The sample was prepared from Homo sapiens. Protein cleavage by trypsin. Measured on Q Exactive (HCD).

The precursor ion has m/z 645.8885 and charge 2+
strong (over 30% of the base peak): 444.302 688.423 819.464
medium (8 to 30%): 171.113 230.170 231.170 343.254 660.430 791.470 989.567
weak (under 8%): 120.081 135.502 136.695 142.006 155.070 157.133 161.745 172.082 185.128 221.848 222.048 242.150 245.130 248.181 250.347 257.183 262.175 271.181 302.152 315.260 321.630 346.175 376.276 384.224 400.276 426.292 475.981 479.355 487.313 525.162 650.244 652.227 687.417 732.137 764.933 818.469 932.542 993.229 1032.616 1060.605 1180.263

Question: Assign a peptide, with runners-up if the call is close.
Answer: [TMT6plex]-LTPFMLGALV
Chance of being right: 99%

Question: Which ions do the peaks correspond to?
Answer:
immonium F 120.08
int. AL-CO 157.13
int. LG 171.11
int. AL 185.13
whole tag 230.17
y2 231.17
int. LGA 242.15
int. PF 245.13
int. MLG 302.15
a1 315.26
b1 343.25
int. TPF 346.18
b2-H2O 426.29
b2 444.30
a4 660.43
b4 688.42
a5 791.47
b5 819.46
b6 932.54
b7 989.57
a8 1032.62
b8 1060.61

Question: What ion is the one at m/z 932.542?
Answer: At m/z 932.542: b6, corresponding to the first 6 residues (LTPFML), charge 1+.

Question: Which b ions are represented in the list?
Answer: b1, b2, b4, b5, b6, b7 and b8.